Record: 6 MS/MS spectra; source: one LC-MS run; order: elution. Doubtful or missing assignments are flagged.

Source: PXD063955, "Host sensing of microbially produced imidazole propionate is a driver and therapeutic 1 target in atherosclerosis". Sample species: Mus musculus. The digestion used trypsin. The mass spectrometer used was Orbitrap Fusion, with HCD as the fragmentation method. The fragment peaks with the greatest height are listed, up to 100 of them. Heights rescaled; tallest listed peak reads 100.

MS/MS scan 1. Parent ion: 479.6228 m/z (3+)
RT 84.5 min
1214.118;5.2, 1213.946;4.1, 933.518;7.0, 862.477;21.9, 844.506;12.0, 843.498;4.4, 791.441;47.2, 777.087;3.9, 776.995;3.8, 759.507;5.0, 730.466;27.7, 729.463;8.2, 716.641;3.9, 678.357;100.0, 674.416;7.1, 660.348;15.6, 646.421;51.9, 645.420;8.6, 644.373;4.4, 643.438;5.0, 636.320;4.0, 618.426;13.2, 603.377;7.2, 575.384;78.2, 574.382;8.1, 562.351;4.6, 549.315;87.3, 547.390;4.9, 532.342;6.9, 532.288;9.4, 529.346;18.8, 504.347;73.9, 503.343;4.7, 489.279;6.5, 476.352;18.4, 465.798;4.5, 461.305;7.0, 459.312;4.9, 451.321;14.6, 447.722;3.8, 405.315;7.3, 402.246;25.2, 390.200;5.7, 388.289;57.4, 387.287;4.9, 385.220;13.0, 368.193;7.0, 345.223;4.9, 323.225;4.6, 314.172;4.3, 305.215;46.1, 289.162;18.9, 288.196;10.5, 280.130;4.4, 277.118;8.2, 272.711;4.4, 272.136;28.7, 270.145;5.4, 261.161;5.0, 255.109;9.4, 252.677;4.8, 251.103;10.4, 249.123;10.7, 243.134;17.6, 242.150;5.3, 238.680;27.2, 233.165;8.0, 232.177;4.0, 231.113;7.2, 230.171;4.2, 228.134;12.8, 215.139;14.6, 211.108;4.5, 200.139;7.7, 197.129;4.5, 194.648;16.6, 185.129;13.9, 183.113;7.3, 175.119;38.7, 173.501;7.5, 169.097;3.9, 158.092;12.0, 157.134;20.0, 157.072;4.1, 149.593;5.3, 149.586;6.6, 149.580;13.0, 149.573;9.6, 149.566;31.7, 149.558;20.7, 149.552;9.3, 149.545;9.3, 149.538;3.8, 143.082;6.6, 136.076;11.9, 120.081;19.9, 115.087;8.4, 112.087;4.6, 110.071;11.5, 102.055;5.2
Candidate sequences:
1) K[+304.2071]AAALEFLNR: 0.95
Molecular formula: C59[13C]7H110N16[15N]2O17; Error: -0.4 ppm; Species: Mus musculus; Observed mass: 1435.847 Da; Order not shown by the fragments: K1-A2
Annotation: 175.119: y1 +R; 289.162: y2 +N; 402.246: y3 +L; 549.315: y4 +F; 678.357: y5 +E; 791.441: y6 +L; 862.477: y7 +A; 933.518: y8 +A; 504.347: b2 +K[+304.2071]A; 252.677: b2^2+; 575.384: b3 +A; 288.196: b3^2+; 646.421: b4 +A; 759.507: b5 +L; 158.092: y1-17; 272.136: y2-17; 385.220: y3-17; 532.288: y4-17; 660.348: y5-18; 405.315: a1; 476.352: a2; 547.390: a3; 618.426: a4; 115.087: AA-28 internal; 143.082: AA internal; 157.134: AL-28 internal; 185.129: AL internal; 200.139: LN-28 internal; 215.139: LE-28 internal; 228.134: LN internal; 233.165: FL-28 internal; 243.134: LE internal; 249.123: EF-28 internal; 261.161: FL internal; 277.118: EF internal; 314.172: ALE internal; 390.200: LEF internal; 102.055: E immonium; 112.087: R-17 immonium; 120.081: F immonium; 305.215: cleaved tag

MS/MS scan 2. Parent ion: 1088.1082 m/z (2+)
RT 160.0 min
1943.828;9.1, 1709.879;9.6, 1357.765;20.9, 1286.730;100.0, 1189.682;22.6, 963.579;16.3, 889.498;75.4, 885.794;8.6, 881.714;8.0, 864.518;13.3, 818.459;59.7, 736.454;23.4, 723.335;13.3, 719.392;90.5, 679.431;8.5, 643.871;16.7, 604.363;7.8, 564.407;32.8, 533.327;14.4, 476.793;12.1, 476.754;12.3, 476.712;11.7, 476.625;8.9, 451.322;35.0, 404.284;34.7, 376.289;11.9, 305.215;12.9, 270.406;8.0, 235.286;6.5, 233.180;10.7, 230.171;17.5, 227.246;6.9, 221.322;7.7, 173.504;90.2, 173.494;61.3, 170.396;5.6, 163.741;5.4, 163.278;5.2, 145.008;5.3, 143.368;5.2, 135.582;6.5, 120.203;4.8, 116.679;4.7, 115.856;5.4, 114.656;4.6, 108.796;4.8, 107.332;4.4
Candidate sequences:
1) [+304.2071]-VEADVAPPQ[+0.9840]VQGDLK[+304.2071]: 0.95
Molecular formula: C84[13C]14H161N19[15N]4O31; Error: -2.8 ppm; Species: Mus musculus; Observed mass: 2174.202 Da; Order not shown by the fragments: P8-Q9
Annotation: 451.322: y1 +K[+304.2071]; 564.407: y2 +L; 679.431: y3 +D; 736.454: y4 +G; 864.518: y5 +Q; 963.579: y6 +V; 1189.682: y8 +PQ[+0.9840]; 1286.730: y9 +P; 643.871: y9^2+; 1357.765: y10 +A; 404.284: b1 +[+304.2071]-V; 533.327: b2 +E; 604.363: b3 +A; 719.392: b4 +D; 818.459: b5 +V; 889.498: b6 +A; 376.289: a1; 305.215: cleaved tag

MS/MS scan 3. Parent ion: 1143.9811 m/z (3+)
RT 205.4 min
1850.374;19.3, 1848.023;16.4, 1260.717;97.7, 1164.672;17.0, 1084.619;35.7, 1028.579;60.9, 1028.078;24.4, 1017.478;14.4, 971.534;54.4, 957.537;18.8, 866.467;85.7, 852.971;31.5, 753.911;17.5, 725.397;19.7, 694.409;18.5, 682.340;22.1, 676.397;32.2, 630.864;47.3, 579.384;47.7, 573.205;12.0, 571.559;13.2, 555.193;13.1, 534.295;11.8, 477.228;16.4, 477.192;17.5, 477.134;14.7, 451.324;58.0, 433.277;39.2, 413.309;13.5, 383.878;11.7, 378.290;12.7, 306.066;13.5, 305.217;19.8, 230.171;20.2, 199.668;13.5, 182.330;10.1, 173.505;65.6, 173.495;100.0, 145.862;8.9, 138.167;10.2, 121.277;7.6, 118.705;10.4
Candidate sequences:
1) [+304.2071]-GAPAADDDK[+304.2071]GPQPLLLPPSTALDGAK[+304.2071] selected as M+2: 0.90
Molecular formula: C134[13C]21H254N32[15N]6O47; Species: Mus musculus; Observed mass: 3428.921 Da (M+2 peak); Order not shown by the fragments: G1-A2, P3-D8, P11-Q12, P13-L14, P17-L22, G24-A25
Annotation: 451.324: y1 +K[+304.2071]; 579.384: y3 +GA; 694.409: y4 +D; 1260.717: y10; 630.864: y10^2+; 433.277: b2 +[+304.2071]-GA; 1017.478: b8; 725.397: b9^2+ +K[+304.2071]; 753.911: b10^2+ +G; 866.467: b12^2+ +PQ; 971.534: b14^2+ +PL; 1028.078: b15^2+ +L; 1084.619: b16^2+ +L; 676.397: y4-18; 305.217: cleaved tag; 1028.579: b15^2+ M+1

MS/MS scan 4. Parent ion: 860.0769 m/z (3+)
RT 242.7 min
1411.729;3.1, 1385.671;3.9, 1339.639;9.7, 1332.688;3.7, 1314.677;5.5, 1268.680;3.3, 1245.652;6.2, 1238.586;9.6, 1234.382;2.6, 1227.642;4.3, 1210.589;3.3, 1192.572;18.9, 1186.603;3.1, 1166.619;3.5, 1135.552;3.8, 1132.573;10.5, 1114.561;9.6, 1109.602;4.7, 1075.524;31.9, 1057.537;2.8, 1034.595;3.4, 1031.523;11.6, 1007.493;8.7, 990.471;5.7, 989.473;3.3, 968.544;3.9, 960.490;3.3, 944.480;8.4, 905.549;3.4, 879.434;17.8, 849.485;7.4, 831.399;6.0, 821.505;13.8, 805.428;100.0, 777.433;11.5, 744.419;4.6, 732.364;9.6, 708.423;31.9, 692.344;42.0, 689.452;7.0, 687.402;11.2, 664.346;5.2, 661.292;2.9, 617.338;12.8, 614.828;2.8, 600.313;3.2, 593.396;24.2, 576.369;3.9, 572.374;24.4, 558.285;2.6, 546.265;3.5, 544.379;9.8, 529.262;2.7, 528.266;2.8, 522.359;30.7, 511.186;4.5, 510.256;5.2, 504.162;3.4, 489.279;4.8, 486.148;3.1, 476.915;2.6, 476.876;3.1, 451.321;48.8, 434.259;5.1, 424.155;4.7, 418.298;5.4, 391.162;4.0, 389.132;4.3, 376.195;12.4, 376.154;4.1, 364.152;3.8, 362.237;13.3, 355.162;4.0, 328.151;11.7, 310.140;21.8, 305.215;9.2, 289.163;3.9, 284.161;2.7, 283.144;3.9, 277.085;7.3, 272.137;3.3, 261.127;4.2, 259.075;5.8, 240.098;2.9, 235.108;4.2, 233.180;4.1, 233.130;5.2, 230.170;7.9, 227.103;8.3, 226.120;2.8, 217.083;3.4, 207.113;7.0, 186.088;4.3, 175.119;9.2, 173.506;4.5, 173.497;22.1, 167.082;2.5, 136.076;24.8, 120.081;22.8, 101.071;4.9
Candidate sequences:
1) [+304.2071]-GPLN[+0.9840]GDTDYFGQQFDQLSNR selected as M+1: 0.90
Molecular formula: C106[13C]7H166N28[15N]2O39; Species: Mus musculus; Observed mass: 2577.209 Da (M+1 peak); Order not shown by the fragments: P2-L3, D6-T7
Annotation: 175.119: y1 +R; 289.163: y2 +N; 376.195: y3 +S; 489.279: y4 +L; 617.338: y5 +Q; 732.364: y6 +D; 879.434: y7 +F; 1007.493: y8 +Q; 1135.552: y9 +Q; 1192.572: y10 +G; 1339.639: y11 +F; 362.237: b1 +[+304.2071]-G; 572.374: b3 +PL; 687.402: b4 +N[+0.9840]; 744.419: b5 +G; 960.490: b7 +DT; 1075.524: b8 +D; 1238.586: b9 +Y; 272.137: y2-17; 600.313: y5-17; 989.473: y8-18; 990.471: y8-17; 544.379: a3; 1210.589: a9; 389.132: N[+0.9840]GDT internal; 391.162: QFD internal; 101.071: Q immonium; 120.081: F immonium; 136.076: Y immonium; 305.215: cleaved tag

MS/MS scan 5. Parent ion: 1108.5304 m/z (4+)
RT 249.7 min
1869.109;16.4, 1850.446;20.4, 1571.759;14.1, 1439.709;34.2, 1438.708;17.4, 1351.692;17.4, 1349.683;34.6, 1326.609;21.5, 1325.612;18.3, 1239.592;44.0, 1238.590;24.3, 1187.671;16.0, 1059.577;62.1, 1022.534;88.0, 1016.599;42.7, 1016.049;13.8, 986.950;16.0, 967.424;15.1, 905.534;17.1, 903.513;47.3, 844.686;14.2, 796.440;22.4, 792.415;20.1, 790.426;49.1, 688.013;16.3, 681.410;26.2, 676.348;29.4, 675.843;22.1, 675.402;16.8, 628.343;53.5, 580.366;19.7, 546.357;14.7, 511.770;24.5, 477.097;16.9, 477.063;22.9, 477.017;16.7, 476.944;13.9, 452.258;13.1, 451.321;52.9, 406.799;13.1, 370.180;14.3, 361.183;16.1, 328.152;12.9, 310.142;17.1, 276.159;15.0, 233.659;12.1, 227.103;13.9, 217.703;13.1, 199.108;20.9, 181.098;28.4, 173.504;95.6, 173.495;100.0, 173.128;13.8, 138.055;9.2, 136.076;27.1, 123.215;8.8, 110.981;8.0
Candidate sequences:
1) [+304.2071]-QLEDILSTYC[+57.0215]VDNNQGGPAEEGAQGEPTEPEDTEK[+304.2071] selected as M+2: 0.80
Observed mass: 4430.092 Da (M+2 peak)
Annotation: 451.321: y1 +K[+304.2071]; 580.366: y2 +E; 681.410: y3 +T; 796.440: y4 +D; 1022.534: y6 +PE; 511.770: y6^2+; 1349.683: y9 +PTE; 546.357: b2 +[+304.2071]-QL; 675.402: b3 +E; 790.426: b4 +D; 903.513: b5 +I; 1016.599: b6 +L; 310.142: EPT-18 internal; 328.152: EPT internal; 136.076: Y immonium

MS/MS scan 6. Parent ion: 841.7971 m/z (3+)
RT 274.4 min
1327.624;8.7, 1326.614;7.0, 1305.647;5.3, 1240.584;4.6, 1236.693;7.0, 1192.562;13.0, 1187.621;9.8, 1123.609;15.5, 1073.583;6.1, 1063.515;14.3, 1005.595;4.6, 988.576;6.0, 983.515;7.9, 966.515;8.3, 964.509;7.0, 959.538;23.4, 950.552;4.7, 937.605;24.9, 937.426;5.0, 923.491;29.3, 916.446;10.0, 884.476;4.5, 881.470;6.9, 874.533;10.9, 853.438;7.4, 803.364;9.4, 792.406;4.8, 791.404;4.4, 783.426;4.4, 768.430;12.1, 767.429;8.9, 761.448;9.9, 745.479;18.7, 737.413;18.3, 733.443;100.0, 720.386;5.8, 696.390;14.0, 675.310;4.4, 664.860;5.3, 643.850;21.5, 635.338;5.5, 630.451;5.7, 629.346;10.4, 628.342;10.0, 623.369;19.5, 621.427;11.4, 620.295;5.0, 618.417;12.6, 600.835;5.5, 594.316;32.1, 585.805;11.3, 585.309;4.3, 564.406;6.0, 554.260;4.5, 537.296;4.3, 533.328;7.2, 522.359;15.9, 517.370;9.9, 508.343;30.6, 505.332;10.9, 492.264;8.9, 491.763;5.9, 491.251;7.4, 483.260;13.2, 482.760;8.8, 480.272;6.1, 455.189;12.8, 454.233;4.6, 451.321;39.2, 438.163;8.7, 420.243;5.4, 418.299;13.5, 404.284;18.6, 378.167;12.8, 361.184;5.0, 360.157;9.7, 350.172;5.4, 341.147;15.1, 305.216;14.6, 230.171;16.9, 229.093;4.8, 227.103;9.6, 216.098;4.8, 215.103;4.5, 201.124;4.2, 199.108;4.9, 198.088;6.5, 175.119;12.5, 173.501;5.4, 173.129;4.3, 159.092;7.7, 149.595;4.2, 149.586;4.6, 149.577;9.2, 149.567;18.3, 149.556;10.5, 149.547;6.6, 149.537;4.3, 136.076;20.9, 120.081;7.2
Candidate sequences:
1) [+304.2071]-VTIDPENNVISIWNN[+0.9840]GK[+304.2071] selected as M+1: 0.90
Molecular formula: C100[13C]14H182N24[15N]4O35; Species: Mus musculus; Observed mass: 2522.369 Da (M+1 peak); Order not shown by the fragments: P5-E6, S11-I12
Annotation: 451.321: y1 +K[+304.2071]; 508.343: y2 +G; 623.369: y3 +N[+0.9840]; 737.413: y4 +N; 923.491: y5 +W; 1123.609: y7 +SI; 1236.693: y8 +I; 404.284: b1 +[+304.2071]-V; 505.332: b2 +T; 618.417: b3 +I; 733.443: b4 +D; 959.538: b6 +PE; 1073.583: b7 +N; 1187.621: b8 +N; 720.386: y4-17; 341.147: PEN internal; 455.189: PENN internal; 554.260: PENNV internal; 159.092: W immonium; 305.216: cleaved tag